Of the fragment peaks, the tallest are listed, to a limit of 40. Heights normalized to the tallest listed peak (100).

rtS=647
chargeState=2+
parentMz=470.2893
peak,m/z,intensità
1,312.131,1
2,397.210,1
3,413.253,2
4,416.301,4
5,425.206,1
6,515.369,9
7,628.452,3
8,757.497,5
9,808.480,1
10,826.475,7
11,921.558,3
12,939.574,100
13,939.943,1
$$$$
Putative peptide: [Gln->pyro-Glu]-QAEIVKRL
Probability: 99%
Other candidates: n/a
Chemical formula: C42H74N12O12 | Calculated monoisotopic mass: 938.5549 Da | Precursor mass error: +9.7 ppm | Bond coverage: 5 of 7 | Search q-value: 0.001
Fragment ions: a4 (397.210), y3 (416.301), b4 (425.206), y4 (515.369), y5 (628.452), y6 (757.497), b7 (808.480), precursor (939.574)

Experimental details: Source species: Homo sapiens. Experimental condition: material: pancreatic islets; clinical group: non-diabetic donor; treatment: none (untreated); extract: HLA class I-bound peptides (W6/32 immunoprecipitation). The peptides were not produced by a protease digestion step. The measurements were made on timsTOF SCP.